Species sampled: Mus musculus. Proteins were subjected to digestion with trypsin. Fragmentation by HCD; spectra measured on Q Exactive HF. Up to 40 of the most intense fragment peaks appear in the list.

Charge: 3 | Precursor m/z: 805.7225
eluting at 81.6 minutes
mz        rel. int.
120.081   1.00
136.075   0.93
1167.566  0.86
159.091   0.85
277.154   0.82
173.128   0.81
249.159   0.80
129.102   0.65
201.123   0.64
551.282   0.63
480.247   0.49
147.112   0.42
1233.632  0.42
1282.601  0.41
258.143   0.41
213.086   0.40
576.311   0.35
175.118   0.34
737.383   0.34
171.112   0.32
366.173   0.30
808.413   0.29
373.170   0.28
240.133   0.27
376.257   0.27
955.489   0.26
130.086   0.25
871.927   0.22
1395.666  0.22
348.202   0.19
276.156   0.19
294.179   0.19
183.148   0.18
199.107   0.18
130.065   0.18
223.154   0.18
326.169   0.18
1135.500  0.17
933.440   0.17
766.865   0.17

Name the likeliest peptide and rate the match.
#1 LSGDWNPLHIDPDFASVAGFEK - 99%

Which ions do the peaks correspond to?
147.11 (y1) | 276.16 (y2) | 480.25 (y4) | 551.28 (y5) | 737.38 (y7) | 808.41 (y8) | 955.49 (y9) | 1167.57 (y11) | 1282.60 (y12) | 1395.67 (y13) | 766.87 (y14++) | 871.93 (y16++) | 201.12 (b2) | 258.14 (b3) | 373.17 (b4) | 129.10 (y1-H2O) | 130.09 (y1-NH3) | 240.13 (b3-H2O) | 173.13 (a2) | 171.11 (VA internal) | 213.09 (DP internal) | 326.17 (IDP internal) | 348.20 (PLH internal) | 366.17 (HID internal) | 576.31 (PLHID internal) | 120.08 (immonium F) | 159.09 (immonium W)

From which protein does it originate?
Peroxisomal multifunctional enzyme type 2 (Hsd17b4, P51660), residues 506 to 527.

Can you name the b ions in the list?
b2, b3 and b4.

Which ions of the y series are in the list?
y1, y2, y4, y5, y7, y8, y9, y11, y12, y13, y14 and y16.